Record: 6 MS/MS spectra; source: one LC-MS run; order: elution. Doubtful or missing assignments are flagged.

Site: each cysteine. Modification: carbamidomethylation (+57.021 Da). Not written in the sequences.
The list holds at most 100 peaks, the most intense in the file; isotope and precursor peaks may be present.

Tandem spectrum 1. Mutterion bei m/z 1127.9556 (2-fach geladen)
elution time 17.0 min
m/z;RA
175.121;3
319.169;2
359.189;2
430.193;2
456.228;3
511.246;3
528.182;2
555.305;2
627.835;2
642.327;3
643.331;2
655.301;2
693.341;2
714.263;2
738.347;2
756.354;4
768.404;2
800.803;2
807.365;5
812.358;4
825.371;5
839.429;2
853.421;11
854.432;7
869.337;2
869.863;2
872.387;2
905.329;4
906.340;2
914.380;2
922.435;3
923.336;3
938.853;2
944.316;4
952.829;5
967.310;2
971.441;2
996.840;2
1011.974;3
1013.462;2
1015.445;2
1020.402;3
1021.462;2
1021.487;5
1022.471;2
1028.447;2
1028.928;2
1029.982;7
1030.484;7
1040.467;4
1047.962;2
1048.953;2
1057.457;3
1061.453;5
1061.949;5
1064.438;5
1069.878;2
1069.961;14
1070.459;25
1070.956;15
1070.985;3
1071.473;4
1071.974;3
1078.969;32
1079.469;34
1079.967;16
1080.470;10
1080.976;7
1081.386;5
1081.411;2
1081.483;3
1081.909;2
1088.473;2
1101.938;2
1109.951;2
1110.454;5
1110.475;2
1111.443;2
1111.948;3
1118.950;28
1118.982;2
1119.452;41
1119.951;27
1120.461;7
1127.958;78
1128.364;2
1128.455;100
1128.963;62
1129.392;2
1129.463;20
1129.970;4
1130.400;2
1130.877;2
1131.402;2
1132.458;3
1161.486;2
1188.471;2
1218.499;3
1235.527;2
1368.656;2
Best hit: ESLSTHTS[+79.9663]PSQS[+79.9663]PNSVHGSR
Posterior probability: 65%
Next best: ESLSTHTSPS[+79.9663]QS[+79.9663]PNSVHGSR 20%; ESLSTHT[+79.9663]SPSQS[+79.9663]PNSVHGSR 5%; ESLSTHTS[+79.9663]PS[+79.9663]QSPNSVHGSR 5%
The doubt is over which residue is modified.
Species: Homo sapiens
Annotated peaks, taking the likeliest candidate: y1 = 175.121, y3 = 319.169, y4 = 456.228, y5 = 555.305, y6 = 642.327, y8 = 853.421, y11 = 1235.527, y14(2+) = 800.803, y15(2+) = 869.337, b6 = 655.301, b7 = 756.354, b8 = 923.336, b9 = 1020.402, y11-NH3 = 1218.499, y17-H3PO4(2+) = 914.380, b7-H2O = 738.347, b8-H3PO4 = 825.371, b8-H2O = 905.329, b9-H3PO4 = 922.435, p-H3PO4(2+) = 1078.969, p-H2O(2+) = 1118.950, p(2+) = 1127.958, y6 13C = 643.331, b8-H2O 13C = 906.340, p-H3PO4(2+) 13C = 1079.469, p-H3PO4(2+) 13C2 = 1079.967, p-H3PO4(2+) 13C3 = 1080.470, p-H2O(2+) 13C = 1119.452, p-H2O(2+) 13C2 = 1119.951, p-H2O(2+) 13C3 = 1120.461, p(2+) 13C = 1128.455, p(2+) 13C2 = 1128.963, p(2+) 13C3 = 1129.463

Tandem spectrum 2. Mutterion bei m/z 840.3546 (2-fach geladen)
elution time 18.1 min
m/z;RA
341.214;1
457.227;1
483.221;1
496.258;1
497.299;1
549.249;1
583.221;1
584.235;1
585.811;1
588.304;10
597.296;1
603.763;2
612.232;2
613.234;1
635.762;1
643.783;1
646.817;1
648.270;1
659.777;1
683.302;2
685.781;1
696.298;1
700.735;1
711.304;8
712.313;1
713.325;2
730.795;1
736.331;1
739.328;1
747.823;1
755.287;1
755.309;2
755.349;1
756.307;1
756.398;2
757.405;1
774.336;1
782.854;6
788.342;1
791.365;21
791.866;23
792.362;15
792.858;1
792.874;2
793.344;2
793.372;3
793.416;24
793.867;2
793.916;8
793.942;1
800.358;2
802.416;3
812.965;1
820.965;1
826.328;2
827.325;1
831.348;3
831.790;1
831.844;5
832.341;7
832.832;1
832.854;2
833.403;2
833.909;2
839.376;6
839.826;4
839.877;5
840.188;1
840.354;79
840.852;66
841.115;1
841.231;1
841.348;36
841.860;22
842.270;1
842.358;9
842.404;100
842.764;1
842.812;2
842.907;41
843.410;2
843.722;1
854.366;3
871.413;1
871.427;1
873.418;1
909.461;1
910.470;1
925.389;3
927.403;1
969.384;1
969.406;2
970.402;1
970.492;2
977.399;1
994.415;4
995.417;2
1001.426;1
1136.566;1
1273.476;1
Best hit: DSSGQHVDVS[+79.9663]PTSQR
Posterior probability: 98%
Molecular formula: C63H103N22O30P
Intensity explained: 52%
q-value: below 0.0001
Species: Homo sapiens
Annotated peaks: y5 = 588.304, y6 = 755.309, y7 = 854.366, y8 = 969.406, y13(2+) = 739.328, y14(2+) = 782.854, b6 = 612.232, b7 = 711.304, b8 = 826.328, b9 = 925.389, y7-H3PO4 = 756.398, y8-H3PO4 = 871.413, y9-H3PO4 = 970.492, y12-H3PO4(2+) = 646.817, y13-NH3(2+) = 730.795, y14-NH3(2+) = 774.336, b10-H3PO4 = 994.415, b12-NH3 = 1273.476, p-H3PO4(2+) = 791.365, p-H2O(2+) = 831.348, p-NH3(2+) = 831.844, p(2+) = 840.354, b6 13C = 613.234, b7 13C = 712.313, y6 13C = 756.307, y7-H3PO4 13C = 757.405, p-H3PO4(2+) 13C = 791.866, p-H3PO4(2+) 13C2 = 792.362, p-H3PO4(2+) 13C3 = 792.858, b8 13C = 827.325, p-NH3(2+) 13C = 832.341, p(2+) 13C = 840.852, p(2+) 13C2 = 841.348, y8 13C = 970.402, b10-H3PO4 13C = 995.417

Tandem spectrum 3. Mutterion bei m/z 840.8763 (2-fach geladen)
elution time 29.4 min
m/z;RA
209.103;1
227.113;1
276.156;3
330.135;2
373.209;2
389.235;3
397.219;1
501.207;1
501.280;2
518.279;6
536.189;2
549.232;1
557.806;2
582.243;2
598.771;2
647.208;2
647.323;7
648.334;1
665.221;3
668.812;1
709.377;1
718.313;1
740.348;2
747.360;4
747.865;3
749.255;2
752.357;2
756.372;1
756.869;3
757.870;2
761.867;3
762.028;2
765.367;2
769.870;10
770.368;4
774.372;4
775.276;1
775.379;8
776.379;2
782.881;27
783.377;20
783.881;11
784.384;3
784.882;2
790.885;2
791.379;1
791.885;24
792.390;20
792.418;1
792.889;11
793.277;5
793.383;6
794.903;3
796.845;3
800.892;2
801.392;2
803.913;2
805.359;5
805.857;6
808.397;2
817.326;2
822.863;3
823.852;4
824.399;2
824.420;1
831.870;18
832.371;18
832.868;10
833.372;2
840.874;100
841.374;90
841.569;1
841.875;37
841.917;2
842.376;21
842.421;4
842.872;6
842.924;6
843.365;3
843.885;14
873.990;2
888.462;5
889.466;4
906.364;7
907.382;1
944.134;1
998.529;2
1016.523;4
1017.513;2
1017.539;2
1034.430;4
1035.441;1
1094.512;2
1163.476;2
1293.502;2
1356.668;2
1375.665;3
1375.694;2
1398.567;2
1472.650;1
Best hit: AHTS[+79.9663]STQLQEELEK
Posterior probability: 60%
Next best: AHT[+79.9663]SSTQLQEELEK 35%
The doubt is over which residue is modified.
Species: Homo sapiens
Annotated peaks, taking the likeliest candidate: y2 = 276.156, y3 = 389.235, y4 = 518.279, y5 = 647.323, y6 = 775.379, y7 = 888.462, y8 = 1016.523, y12 = 1472.650, y13(2+) = 805.359, b2 = 209.103, b6 = 665.221, b7 = 793.277, b8 = 906.364, b9 = 1034.430, b10 = 1163.476, b10(2+) = 582.243, y8-H2O = 998.529, y13-H3PO4(2+) = 756.372, y13-NH3(2+) = 796.845, b6-H2O = 647.208, b7-H2O = 775.276, b8-H3PO4 = 808.397, p-H3PO4(2+) = 791.885, p-H2O(2+) = 831.870, p(2+) = 840.874, y6 13C = 776.379, p-H3PO4(2+) 13C = 792.390, p-H3PO4(2+) 13C2 = 792.889, y13(2+) 13C = 805.857, p-H2O(2+) 13C = 832.371, p-H2O(2+) 13C2 = 832.868, p-H2O(2+) 13C3 = 833.372, p(2+) 13C = 841.374, p(2+) 13C2 = 841.875, p(2+) 13C3 = 842.376, y7 13C = 889.466, b9 13C = 1035.441

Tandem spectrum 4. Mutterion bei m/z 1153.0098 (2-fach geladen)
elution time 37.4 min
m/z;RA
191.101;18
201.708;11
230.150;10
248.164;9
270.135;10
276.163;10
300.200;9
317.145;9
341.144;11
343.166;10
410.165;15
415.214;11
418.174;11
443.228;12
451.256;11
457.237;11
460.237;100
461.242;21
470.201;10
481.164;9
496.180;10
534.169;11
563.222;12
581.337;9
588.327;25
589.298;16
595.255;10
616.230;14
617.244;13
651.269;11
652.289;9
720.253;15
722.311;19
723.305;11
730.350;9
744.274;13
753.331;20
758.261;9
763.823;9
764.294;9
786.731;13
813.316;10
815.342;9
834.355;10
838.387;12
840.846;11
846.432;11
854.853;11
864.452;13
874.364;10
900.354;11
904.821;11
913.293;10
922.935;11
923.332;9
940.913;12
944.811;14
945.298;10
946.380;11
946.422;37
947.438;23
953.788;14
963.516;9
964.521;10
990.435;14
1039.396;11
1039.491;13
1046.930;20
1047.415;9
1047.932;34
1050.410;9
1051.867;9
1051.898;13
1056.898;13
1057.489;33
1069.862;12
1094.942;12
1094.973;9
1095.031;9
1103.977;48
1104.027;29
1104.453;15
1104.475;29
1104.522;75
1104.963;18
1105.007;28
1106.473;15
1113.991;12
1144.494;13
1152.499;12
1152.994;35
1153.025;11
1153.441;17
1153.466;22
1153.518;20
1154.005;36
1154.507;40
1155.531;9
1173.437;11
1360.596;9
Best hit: VISDSESDIGGS[+79.9663]DVEFKPDTK
Posterior probability: 40%
Next best: VISDSES[+79.9663]DIGGSDVEFKPDTK 35%; VISDS[+79.9663]ESDIGGSDVEFKPDTK 10%
The doubt is over which residue is modified.
Species: Homo sapiens
Annotated peaks, taking the likeliest candidate: y2 = 248.164, y4 = 460.237, y5 = 588.327, y7 = 864.452, y8 = 963.516, y19(2+) = 1046.930, b4 = 415.214, b9 = 946.422, y2-H2O = 230.150, y7-H2O = 846.432, y20-NH3(2+) = 1094.973, b8-H2O = 815.342, b18-H3PO4(2+) = 922.935, p-H3PO4(2+) = 1104.027, p-NH3(2+) = 1144.494, y4 13C = 461.242, y8 13C = 964.521

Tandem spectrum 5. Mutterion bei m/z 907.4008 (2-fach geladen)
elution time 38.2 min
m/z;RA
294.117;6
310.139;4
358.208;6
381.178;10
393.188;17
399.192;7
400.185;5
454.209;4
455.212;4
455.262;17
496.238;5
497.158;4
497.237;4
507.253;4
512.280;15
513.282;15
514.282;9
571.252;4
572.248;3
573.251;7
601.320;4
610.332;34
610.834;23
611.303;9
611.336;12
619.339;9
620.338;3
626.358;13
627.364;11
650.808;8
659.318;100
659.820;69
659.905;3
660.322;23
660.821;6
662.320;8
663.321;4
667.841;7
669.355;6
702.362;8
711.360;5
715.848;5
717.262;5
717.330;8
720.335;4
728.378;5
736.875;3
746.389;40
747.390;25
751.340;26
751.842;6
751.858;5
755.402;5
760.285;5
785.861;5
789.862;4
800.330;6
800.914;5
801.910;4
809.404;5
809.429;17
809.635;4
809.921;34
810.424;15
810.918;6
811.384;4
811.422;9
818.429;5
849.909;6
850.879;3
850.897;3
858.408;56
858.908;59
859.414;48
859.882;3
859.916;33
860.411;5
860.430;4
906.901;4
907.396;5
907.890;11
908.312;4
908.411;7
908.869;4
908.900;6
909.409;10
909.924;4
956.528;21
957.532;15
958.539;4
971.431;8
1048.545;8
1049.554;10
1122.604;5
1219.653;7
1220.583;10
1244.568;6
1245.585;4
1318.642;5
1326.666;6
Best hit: TLS[+79.9663]DPPS[+79.9663]PLPHGPPNK
Posterior probability: 85%
Next best: T[+79.9663]LSDPPS[+79.9663]PLPHGPPNK 15%
The doubt is over which residue is modified.
Molecular formula: C74H118N20O29P2
Intensity explained: 63%
Species: Homo sapiens
Annotated peaks, taking the likeliest candidate: y3 = 358.208, y4 = 455.262, y5 = 512.280, y7 = 746.389, y9 = 956.528, y11 = 1220.583, y12(2+) = 659.318, y14(2+) = 800.330, b4 = 497.158, y10-H3PO4(2+) = 513.282, y11-H3PO4 = 1122.604, y12-H3PO4 = 1219.653, y12-H3PO4(2+) = 610.332, y12-NH3(2+) = 650.808, y13-H3PO4(2+) = 667.841, y14-H3PO4(2+) = 751.340, b4-H3PO4 = 399.192, b5-H3PO4 = 496.238, b7-H3PO4 = 760.285, p-H3PO4(2+) = 858.408, p(2+) = 907.396, internal-DPP = 310.139, internal-PPS[+79.9663]PL = 572.248, b5-H3PO4 13C = 497.237, y12-H3PO4(2+) 13C = 610.834, y12-H3PO4(2+) 13C2 = 611.336, y12(2+) 13C = 659.820, y12(2+) 13C2 = 660.322, y12(2+) 13C3 = 660.821, y7 13C = 747.390, y14-H3PO4(2+) 13C = 751.842, p-H3PO4(2+) 13C = 858.908, p-H3PO4(2+) 13C2 = 859.414, p-H3PO4(2+) 13C3 = 859.916, y9 13C = 957.532, y9 13C2 = 958.539

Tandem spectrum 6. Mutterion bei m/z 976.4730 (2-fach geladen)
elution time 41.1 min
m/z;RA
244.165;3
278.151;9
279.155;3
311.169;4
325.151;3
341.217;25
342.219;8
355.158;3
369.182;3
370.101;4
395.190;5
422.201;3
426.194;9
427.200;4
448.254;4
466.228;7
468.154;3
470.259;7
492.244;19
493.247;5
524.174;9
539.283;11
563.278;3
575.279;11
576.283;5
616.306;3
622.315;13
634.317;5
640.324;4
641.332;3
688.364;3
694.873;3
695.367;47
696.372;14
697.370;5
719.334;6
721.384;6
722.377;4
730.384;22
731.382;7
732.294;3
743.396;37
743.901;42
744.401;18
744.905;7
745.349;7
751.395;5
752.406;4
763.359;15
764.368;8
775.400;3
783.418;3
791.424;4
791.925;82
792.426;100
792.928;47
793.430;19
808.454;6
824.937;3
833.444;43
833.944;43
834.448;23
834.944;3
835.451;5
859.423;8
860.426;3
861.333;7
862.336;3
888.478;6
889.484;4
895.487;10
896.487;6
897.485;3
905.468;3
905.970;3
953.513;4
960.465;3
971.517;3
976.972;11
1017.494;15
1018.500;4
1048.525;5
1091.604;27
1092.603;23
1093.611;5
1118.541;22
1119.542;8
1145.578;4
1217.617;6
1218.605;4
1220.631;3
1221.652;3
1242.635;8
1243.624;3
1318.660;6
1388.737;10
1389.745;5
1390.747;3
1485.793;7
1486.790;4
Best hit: STT[+79.9663]PPPAEPVSLPQEPPK
Posterior probability: 70%
Next best: S[+79.9663]TTPPPAEPVSLPQEPPK 25%
The doubt is over which residue is modified.
Species: Homo sapiens
Annotated peaks, taking the likeliest candidate: y2 = 244.165, y3 = 341.217, y4 = 470.259, y6 = 695.367, y7 = 808.454, y8 = 895.487, y10 = 1091.604, y13 = 1388.737, y13(2+) = 694.873, y14 = 1485.793, y14(2+) = 743.396, y15(2+) = 791.925, b3 = 370.101, b7 = 732.294, b8 = 861.333, y7-NH3 = 791.424, y15-NH3(2+) = 783.418, y16-H3PO4(2+) = 833.444, b5-H3PO4 = 466.228, b6-H3PO4 = 563.278, b7-H3PO4 = 634.317, b8-H3PO4 = 763.359, internal-PQE = 355.158, internal-PPAE = 395.190, internal-PPPAE = 492.244, y3 13C = 342.219, internal-PPPAE 13C = 493.247, y6 13C = 696.372, y6 13C2 = 697.370, y14(2+) 13C = 743.901, y14(2+) 13C2 = 744.401, y14(2+) 13C3 = 744.905, b8-H3PO4 13C = 764.368, y15(2+) 13C = 792.426, y15(2+) 13C2 = 792.928, y15(2+) 13C3 = 793.430, y16-H3PO4(2+) 13C = 833.944, y16-H3PO4(2+) 13C2 = 834.448, y16-H3PO4(2+) 13C3 = 834.944, b8 13C = 862.336, y8 13C = 896.487, y8 13C2 = 897.485, y10 13C = 1092.603, y10 13C2 = 1093.611, y13 13C = 1389.745, y13 13C2 = 1390.747, y14 13C = 1486.790

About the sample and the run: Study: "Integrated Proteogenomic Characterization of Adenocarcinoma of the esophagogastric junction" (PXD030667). Origin (species): Homo sapiens. Proteogenomic study of adenocarcinoma of the esophagogastric junction (AEG), profiling the proteome and phosphoproteome of tumor tissues and paired normal adjacent tissues from 103 untreated patients. Tumor versus normal differences and proteomic subtypes of tumors were examined. Tissue ground in liquid nitrogen, Triton X-100 lysis, TCA precipitation, trypsin digestion; IMAC phosphopeptide enrichment for phosphoproteome; nanoElute nanoLC on 25 cm C18 column, timsTOF Pro in PASEF mode. The protease used was trypsin.